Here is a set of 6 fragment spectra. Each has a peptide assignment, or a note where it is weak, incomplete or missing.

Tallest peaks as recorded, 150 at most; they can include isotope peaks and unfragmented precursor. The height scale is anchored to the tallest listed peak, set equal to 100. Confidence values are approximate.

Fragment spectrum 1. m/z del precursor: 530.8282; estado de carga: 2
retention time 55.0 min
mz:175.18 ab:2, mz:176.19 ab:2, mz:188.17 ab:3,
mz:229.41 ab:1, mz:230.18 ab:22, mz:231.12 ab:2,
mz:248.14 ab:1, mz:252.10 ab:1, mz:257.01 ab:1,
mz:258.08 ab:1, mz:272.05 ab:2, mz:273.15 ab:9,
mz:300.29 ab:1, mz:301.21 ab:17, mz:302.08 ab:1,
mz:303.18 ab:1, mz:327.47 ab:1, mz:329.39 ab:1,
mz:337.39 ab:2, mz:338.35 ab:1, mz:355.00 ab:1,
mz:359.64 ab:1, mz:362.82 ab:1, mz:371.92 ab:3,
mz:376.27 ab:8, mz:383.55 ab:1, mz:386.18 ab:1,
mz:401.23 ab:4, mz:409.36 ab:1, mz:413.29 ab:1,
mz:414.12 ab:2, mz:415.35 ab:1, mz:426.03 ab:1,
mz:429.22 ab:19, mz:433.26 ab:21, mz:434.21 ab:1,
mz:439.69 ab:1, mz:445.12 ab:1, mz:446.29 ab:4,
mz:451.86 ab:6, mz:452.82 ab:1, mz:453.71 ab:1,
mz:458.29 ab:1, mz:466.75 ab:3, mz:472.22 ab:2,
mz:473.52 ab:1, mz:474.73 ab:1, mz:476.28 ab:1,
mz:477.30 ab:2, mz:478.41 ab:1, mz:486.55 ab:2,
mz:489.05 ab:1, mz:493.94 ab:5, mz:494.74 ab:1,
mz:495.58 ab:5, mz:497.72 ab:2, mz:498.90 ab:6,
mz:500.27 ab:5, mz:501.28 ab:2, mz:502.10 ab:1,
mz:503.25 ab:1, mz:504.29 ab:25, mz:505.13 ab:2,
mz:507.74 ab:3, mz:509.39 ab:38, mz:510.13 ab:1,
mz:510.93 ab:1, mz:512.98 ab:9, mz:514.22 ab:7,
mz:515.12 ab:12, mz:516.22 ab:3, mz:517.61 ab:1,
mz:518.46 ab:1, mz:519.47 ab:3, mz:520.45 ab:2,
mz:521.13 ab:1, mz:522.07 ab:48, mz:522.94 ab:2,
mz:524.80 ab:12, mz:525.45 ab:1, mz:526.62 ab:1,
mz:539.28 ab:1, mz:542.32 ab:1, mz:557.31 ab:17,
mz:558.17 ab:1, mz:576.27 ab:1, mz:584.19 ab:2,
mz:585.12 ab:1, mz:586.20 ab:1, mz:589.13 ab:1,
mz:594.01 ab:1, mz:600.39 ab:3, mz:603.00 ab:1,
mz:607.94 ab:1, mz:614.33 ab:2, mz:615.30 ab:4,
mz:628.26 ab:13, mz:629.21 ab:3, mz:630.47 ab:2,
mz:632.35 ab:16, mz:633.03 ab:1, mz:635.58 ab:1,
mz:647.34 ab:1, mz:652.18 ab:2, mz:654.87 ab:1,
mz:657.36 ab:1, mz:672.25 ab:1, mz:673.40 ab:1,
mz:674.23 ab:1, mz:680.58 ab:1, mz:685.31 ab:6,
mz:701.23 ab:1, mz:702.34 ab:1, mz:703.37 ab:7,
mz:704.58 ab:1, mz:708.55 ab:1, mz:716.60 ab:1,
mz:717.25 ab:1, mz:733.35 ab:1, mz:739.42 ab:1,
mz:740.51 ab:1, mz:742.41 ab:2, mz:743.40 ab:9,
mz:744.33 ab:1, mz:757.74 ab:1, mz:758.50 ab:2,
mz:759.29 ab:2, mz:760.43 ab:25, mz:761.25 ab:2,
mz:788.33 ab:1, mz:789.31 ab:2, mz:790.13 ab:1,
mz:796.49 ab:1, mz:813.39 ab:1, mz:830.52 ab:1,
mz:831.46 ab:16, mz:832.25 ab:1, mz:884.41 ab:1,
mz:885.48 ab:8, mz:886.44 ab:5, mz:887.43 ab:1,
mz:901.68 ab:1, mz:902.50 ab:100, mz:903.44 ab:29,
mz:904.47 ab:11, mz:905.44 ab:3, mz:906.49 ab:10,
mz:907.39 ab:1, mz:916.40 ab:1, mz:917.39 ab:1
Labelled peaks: 273.15 a1, 301.21 b1, 376.27 y1, 401.23 a3, 429.22 b3, 433.26 y2, 434.21 y2+i, 500.27 b4, 501.28 b4+i, 504.29 y3, 505.13 y3+i, 522.07 precursor-H2O(2+), 557.31 b5, 558.17 b5+i, 614.33 y5-H2O, 615.30 y5-NH3, 628.26 b6, 629.21 b6+i, 632.35 y5, 685.31 b7, 742.41 y7-H2O, 743.40 y7-NH3, 744.33 y7-NH3+i, 760.43 y7, 761.25 y7+i
First choice: [+229.1629]-AAGAGAGK[+229.1629]
Estimated confidence: 90%
Intensity explained: 37%
Precursor neutral mass: 1059.642 Da

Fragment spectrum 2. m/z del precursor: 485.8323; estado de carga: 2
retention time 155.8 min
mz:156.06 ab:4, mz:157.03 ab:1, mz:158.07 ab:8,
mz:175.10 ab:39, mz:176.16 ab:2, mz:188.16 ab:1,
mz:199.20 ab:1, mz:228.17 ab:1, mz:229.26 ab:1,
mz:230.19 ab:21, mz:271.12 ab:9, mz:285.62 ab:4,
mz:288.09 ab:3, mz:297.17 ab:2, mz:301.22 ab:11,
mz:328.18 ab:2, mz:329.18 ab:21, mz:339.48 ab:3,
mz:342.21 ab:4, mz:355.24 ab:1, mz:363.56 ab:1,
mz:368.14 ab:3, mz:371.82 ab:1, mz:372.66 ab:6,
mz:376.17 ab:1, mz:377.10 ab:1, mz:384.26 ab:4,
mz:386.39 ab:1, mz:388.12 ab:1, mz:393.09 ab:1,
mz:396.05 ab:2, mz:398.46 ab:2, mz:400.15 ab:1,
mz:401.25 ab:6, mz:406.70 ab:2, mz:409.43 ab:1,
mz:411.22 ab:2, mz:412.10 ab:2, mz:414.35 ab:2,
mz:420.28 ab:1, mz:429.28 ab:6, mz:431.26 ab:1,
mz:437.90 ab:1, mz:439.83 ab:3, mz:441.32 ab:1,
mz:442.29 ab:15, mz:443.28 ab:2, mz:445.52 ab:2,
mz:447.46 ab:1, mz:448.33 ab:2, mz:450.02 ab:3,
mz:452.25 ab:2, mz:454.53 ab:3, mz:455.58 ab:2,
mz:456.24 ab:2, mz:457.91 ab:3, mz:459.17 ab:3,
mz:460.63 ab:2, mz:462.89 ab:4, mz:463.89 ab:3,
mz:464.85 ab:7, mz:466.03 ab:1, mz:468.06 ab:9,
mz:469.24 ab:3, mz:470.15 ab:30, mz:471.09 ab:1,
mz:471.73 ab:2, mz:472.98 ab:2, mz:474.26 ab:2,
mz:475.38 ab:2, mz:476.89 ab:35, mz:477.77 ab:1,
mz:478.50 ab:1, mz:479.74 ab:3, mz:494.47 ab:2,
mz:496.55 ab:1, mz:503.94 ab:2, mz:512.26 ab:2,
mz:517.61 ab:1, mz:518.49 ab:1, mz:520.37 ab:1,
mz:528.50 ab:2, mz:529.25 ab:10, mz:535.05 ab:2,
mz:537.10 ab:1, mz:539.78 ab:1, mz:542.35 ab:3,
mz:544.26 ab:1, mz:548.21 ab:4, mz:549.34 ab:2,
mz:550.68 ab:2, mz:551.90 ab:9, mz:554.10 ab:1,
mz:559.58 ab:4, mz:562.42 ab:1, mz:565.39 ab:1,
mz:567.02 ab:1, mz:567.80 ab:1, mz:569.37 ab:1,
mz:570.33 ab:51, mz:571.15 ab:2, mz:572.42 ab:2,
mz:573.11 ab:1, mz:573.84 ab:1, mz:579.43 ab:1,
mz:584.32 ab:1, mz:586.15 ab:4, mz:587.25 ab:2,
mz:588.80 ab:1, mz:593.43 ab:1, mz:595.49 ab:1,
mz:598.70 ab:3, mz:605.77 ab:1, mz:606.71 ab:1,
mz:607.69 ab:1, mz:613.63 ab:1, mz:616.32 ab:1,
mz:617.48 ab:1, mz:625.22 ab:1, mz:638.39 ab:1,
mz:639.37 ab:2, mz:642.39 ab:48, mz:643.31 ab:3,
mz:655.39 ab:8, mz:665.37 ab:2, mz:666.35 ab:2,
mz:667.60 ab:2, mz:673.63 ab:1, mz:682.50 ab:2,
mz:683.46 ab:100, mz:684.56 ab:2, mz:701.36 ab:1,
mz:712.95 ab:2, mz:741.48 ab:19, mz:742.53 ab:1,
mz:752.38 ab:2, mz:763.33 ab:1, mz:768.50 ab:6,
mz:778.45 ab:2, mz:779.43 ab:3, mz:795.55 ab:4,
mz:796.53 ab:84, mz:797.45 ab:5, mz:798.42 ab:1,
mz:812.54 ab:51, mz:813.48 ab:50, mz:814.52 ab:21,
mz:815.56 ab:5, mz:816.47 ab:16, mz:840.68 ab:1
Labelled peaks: 158.07 y1-NH3, 175.10 y1, 271.12 y2-NH3, 288.09 y2, 301.22 a1, 329.18 b1, 384.26 y3-NH3, 401.25 y3, 442.29 b2, 443.28 b2+i, 476.89 precursor-H2O(2+), 529.25 y5, 542.35 a4, 570.33 b4, 571.15 b4+i, 642.39 y6, 643.31 y6+i, 655.39 a5, 683.46 b5, 684.56 b5+i, 768.50 a6, 796.53 b6, 797.45 b6+i
First choice: [+229.1629]-VLAGLIR
Estimated confidence: 90%
Intensity explained: 52%
Precursor neutral mass: 969.650 Da

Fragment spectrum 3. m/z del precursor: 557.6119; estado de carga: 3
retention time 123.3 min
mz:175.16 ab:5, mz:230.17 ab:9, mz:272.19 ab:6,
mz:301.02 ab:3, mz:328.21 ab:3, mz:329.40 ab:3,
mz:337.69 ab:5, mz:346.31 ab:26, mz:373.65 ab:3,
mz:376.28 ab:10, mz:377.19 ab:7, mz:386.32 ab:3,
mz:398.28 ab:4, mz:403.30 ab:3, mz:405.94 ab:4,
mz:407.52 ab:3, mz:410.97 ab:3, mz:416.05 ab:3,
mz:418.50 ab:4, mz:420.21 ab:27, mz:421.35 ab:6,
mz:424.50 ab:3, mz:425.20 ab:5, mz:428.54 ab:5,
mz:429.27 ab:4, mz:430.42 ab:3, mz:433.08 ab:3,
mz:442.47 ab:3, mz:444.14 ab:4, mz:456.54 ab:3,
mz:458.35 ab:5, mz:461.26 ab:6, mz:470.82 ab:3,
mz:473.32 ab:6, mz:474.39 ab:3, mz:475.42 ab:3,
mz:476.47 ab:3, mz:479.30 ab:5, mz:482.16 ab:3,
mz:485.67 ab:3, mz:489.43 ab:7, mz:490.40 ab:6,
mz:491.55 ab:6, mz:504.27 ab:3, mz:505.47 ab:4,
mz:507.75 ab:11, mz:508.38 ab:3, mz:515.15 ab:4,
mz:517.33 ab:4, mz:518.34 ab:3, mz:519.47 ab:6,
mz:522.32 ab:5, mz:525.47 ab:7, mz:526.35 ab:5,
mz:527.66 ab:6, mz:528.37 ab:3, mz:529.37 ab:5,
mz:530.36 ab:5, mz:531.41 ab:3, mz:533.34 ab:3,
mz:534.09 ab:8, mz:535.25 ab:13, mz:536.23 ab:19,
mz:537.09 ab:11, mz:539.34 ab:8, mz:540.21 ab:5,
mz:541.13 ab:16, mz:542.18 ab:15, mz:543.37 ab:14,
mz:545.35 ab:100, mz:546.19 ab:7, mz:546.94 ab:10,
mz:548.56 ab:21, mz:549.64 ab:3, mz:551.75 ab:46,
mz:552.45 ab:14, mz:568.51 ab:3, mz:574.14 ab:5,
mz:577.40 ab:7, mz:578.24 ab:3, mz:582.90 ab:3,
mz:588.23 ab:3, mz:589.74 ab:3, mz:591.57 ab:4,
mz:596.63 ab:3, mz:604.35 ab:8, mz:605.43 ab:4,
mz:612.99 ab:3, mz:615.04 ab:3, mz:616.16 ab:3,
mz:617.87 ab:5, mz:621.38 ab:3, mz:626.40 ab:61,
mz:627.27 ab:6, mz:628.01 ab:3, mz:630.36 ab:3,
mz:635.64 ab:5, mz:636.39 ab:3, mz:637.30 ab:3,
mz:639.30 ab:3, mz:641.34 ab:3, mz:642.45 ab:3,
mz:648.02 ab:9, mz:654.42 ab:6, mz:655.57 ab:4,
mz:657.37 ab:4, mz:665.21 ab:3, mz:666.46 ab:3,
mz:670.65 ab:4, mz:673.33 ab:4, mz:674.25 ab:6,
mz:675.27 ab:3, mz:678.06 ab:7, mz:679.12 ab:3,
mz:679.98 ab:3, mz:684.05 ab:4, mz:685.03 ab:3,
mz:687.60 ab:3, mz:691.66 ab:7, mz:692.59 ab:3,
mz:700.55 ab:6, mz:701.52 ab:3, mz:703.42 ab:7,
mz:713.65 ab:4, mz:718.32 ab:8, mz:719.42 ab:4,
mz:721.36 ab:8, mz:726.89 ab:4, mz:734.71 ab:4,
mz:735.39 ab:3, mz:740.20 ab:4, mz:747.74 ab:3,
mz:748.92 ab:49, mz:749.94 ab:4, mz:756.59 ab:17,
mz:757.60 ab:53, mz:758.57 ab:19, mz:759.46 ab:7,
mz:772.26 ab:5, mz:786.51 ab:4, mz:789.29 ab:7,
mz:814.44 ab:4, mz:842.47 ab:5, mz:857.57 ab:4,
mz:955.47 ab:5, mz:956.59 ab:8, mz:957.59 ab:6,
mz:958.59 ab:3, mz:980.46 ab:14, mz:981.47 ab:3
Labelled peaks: 175.16 y1, 346.31 y5(2+), 420.21 y3, 421.35 y3+i, 535.25 y4, 551.75 precursor-H2O(3+), 604.35 b3, 605.43 b3+i, 626.40 b8(2+), 648.02 y10(2+), 718.32 b4, 719.42 b4+i, 748.92 b10(2+), 980.46 b6, 981.47 b6+i
First choice: [+229.1629]-FLNNFDRDMNR
Estimated confidence: 95%
Intensity explained: 25%
Precursor neutral mass: 1669.814 Da

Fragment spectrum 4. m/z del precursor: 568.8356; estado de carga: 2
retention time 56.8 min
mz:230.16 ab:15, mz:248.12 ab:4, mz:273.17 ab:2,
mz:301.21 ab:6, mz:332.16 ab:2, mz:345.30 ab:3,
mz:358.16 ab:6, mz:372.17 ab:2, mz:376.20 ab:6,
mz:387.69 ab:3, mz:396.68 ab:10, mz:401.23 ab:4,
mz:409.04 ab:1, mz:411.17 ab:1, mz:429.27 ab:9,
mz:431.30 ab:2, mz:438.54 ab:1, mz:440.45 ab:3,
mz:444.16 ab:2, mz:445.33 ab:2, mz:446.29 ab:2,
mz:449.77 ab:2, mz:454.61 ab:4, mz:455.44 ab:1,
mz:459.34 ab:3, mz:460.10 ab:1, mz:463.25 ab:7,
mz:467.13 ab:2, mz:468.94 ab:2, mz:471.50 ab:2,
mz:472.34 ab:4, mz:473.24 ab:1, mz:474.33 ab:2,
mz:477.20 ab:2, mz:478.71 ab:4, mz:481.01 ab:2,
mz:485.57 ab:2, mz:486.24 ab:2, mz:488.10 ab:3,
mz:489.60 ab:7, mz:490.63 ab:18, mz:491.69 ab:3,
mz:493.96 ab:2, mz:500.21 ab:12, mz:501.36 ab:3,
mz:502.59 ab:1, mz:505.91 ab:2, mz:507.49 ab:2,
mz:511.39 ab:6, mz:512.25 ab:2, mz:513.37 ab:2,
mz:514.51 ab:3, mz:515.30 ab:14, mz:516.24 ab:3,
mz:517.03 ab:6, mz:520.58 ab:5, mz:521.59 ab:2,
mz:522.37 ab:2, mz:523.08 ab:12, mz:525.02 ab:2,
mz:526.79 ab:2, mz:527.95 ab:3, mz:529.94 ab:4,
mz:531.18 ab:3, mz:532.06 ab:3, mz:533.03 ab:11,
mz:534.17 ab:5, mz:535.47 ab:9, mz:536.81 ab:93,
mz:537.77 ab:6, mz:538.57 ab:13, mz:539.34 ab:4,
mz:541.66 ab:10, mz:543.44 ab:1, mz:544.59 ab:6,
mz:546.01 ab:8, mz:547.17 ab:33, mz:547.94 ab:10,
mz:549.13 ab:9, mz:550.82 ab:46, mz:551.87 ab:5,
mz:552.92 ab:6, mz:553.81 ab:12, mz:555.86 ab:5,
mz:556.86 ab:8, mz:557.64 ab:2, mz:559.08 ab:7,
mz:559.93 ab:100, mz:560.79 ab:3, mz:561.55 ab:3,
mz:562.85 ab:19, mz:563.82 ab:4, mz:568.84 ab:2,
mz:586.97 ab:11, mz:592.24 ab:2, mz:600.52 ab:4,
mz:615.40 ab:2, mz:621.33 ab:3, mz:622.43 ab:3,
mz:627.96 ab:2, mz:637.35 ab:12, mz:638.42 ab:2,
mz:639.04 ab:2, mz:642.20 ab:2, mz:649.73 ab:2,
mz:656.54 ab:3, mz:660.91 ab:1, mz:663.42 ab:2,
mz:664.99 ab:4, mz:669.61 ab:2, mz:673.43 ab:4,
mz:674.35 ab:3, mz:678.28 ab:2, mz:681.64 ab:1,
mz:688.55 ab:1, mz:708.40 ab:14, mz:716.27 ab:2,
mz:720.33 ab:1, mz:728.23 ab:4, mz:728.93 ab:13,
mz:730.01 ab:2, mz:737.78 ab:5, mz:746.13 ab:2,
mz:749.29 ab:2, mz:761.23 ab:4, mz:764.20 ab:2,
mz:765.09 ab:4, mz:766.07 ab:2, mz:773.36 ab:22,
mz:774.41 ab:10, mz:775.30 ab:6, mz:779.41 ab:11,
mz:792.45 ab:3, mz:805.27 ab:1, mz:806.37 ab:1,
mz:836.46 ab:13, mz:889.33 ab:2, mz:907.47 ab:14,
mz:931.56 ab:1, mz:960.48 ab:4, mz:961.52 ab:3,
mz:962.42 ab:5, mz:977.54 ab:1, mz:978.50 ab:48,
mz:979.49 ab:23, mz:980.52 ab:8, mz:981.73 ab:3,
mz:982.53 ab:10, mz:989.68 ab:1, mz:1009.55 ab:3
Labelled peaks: 273.17 a1, 301.21 b1, 358.16 b2, 376.20 y1, 401.23 a3, 429.27 b3, 463.25 y2, 500.21 b4, 501.36 b4+i, 559.93 precursor-H2O(2+), 637.35 y4, 638.42 y4+i, 708.40 y5, 779.41 y6, 836.46 y7
First choice: [+229.1629]-AGAASSSK[+229.1629]
Estimated confidence: 75%
Next best: [+229.1629]-QAASSSK[+229.1629], probability 15%
Precursor neutral mass: 1135.657 Da

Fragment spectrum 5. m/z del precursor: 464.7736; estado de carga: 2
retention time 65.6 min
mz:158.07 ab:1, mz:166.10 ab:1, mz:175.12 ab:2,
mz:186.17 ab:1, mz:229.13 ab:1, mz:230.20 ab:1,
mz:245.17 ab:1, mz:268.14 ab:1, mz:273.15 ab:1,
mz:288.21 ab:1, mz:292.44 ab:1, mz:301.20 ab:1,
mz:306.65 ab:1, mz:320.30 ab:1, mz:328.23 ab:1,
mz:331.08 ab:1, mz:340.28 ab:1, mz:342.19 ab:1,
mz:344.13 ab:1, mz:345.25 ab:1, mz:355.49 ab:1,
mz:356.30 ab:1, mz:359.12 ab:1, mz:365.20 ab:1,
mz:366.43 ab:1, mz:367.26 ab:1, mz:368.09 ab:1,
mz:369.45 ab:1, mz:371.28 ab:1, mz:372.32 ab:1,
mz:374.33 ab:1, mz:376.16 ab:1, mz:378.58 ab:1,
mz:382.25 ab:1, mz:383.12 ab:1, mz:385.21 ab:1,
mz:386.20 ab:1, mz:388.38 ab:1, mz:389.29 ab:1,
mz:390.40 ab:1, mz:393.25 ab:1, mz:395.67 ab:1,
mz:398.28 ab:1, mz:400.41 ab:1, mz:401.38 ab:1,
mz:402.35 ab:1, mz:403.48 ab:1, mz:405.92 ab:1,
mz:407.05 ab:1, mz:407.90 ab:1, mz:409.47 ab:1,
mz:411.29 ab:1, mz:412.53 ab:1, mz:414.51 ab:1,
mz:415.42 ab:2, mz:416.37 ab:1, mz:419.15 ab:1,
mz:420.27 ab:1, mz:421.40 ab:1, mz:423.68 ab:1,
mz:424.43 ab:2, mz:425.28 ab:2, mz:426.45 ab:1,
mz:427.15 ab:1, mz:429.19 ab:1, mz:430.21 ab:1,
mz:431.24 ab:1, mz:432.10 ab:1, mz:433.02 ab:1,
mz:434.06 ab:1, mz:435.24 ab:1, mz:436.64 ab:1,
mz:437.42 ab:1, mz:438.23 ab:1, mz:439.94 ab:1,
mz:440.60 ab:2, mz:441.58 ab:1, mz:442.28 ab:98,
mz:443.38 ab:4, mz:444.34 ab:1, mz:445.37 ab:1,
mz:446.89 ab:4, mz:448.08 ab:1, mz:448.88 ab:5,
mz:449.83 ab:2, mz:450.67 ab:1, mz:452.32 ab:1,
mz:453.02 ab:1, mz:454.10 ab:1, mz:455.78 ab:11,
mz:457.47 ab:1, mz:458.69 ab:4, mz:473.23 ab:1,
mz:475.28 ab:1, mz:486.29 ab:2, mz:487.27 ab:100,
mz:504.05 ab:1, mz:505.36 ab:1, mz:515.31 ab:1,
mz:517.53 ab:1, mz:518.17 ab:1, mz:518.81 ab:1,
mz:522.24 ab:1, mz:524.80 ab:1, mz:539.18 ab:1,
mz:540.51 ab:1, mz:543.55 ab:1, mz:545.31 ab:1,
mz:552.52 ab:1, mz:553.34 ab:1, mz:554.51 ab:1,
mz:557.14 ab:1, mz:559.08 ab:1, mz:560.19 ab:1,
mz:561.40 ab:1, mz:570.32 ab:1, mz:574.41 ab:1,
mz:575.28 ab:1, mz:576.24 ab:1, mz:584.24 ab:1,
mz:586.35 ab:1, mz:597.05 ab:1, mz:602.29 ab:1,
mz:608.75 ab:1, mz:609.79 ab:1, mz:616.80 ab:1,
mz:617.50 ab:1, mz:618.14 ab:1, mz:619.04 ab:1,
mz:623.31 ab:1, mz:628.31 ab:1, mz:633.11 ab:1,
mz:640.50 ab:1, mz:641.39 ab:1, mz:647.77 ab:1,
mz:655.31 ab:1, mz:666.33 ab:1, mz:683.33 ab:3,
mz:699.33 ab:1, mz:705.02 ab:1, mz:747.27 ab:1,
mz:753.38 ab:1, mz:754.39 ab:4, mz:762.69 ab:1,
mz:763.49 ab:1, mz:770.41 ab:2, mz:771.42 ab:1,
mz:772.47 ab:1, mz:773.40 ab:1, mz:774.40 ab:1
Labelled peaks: 175.12 y1, 442.28 y4, 443.38 y4+i, 455.78 precursor-H2O(2+), 487.27 b3, 683.33 b5, 754.39 b6
First choice: [+229.1629]-AADPVAR
Estimated confidence: 85%
Intensity explained: 70%
Precursor neutral mass: 927.533 Da

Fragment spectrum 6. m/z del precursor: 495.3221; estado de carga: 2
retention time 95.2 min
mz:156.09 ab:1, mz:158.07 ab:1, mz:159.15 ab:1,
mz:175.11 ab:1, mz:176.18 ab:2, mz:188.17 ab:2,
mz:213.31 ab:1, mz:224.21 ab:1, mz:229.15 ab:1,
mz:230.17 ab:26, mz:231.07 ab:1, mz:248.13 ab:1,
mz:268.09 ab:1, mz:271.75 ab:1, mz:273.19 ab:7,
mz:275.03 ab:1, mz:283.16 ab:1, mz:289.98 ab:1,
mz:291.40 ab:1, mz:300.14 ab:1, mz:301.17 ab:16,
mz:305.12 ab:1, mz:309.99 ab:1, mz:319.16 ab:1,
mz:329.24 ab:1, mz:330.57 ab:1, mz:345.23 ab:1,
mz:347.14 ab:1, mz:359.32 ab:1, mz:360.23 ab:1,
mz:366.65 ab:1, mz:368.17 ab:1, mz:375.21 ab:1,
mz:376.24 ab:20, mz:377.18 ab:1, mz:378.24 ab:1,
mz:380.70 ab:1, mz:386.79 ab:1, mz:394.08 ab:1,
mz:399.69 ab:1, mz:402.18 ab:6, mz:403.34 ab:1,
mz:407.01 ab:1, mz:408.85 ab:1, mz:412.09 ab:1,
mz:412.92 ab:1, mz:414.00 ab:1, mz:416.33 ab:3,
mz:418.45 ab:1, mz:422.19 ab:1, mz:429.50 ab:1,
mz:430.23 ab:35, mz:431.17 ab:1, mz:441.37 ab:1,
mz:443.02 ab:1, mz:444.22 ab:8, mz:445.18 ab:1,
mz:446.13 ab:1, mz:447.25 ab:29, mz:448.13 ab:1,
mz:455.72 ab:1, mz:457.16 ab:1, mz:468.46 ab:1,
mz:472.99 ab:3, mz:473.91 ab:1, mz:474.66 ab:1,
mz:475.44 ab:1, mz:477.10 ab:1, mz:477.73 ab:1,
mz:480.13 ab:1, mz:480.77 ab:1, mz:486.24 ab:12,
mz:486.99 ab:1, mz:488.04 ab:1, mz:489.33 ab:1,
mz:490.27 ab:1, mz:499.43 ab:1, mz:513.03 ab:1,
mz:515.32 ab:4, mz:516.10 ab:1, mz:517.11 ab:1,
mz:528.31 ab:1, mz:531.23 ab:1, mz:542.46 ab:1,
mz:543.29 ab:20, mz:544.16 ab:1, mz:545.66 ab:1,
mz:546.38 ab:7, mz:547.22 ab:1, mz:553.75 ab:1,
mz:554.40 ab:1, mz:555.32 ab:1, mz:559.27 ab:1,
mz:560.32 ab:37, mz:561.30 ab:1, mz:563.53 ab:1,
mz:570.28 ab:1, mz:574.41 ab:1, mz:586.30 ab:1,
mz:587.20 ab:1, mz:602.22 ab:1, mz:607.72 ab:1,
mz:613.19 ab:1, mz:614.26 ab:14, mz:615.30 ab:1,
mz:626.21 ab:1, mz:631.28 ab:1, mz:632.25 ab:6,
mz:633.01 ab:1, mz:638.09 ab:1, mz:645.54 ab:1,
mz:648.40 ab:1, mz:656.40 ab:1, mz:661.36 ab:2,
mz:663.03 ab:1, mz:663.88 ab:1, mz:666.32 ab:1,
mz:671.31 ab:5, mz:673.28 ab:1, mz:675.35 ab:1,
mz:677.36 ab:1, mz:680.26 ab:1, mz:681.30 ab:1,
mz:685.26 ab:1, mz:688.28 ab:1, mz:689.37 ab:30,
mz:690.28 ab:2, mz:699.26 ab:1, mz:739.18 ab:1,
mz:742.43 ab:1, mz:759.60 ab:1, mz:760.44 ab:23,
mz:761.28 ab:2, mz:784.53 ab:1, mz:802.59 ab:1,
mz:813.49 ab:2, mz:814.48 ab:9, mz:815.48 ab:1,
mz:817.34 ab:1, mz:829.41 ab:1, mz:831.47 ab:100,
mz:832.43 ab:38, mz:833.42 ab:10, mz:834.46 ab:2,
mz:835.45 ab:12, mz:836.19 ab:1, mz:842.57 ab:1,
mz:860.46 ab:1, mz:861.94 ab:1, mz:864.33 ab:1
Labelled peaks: no ion series assigned
First choice: unidentified
Precursor neutral mass: 988.630 Da

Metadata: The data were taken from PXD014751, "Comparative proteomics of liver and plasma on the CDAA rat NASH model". Derived from Rattus norvegicus. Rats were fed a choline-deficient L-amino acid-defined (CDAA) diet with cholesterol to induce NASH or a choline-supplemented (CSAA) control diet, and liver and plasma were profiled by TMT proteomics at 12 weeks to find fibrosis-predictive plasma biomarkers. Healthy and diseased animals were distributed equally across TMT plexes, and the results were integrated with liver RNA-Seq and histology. The protease here was trypsin. Note that the data were acquired on Orbitrap Fusion Lumos with CID fragmentation. Expect fragment mass errors of up to 0.5 m/z.